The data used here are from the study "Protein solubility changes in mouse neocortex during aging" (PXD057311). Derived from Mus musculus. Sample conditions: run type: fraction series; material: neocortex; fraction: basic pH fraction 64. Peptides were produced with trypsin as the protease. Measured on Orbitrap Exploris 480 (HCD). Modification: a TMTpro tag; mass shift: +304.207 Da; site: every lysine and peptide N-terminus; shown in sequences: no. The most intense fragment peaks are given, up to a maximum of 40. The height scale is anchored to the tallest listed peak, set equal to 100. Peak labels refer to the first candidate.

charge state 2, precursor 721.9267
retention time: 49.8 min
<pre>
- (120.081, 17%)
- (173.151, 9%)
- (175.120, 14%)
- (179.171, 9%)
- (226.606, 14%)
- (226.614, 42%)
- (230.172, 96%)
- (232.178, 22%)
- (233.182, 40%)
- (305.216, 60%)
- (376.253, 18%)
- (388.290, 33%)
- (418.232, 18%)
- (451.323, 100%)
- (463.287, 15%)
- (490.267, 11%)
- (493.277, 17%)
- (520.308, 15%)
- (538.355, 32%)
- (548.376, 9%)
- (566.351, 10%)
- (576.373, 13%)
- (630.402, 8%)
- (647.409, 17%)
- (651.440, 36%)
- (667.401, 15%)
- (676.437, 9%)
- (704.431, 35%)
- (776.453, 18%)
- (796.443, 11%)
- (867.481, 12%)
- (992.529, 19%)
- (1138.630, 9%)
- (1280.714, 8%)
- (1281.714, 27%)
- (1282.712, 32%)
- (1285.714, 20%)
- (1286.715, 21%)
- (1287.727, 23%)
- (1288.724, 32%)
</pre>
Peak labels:
mz,ion
451.323,y(1)
566.351,y(2)
667.401,y(3)
796.443,y(4)
867.481,y(5)
376.253,b(1)
463.287,b(2)
576.373,b(3)
647.409,b(4)
776.453,b(5)
992.529,b(7)
548.376,a(3)
305.216,tag ion
Top hit: ASLAETDK
Assignment confidence: 0.99
PTMs: only the fixed ones | Formula: C50[13C]14H109N11[15N]4O21 | Calculated mass: 1441.8274 Da | Precursor error: +8.0 ppm | Protein match: V-type proton ATPase catalytic subunit A (Atp6v1a, P50516) | Organism: Mus musculus